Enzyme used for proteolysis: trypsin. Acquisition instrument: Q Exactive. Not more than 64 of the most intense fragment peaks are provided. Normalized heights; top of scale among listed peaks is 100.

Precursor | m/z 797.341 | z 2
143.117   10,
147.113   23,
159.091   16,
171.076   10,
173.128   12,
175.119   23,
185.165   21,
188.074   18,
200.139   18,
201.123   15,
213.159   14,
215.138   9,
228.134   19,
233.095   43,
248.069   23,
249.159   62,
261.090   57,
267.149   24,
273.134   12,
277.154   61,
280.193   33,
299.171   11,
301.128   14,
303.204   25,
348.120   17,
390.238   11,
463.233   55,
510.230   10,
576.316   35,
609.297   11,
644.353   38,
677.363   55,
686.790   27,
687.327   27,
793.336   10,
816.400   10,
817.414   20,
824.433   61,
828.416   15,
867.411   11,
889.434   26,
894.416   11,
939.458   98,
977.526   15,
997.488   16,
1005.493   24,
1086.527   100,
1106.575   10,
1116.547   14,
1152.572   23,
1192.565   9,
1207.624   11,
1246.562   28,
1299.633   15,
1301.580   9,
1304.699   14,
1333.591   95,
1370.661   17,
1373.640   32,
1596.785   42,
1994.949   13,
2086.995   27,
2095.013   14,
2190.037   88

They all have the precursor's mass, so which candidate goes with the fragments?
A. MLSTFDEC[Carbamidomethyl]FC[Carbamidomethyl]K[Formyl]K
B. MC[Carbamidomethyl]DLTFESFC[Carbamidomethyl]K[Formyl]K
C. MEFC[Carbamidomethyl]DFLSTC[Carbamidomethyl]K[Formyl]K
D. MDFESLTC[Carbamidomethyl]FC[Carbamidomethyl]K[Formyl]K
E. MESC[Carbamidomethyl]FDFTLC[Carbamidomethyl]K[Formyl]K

The answer is E.

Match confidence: 90%
Marked peaks:
147.11 y1+
233.10 a2+
261.09 b2+
303.20 y2+
348.12 b3+
463.23 y3+
576.32 y4+
677.36 y5+
824.43 y6+
939.46 y7+
1086.53 y8+
1246.56 y9+
1333.59 y10+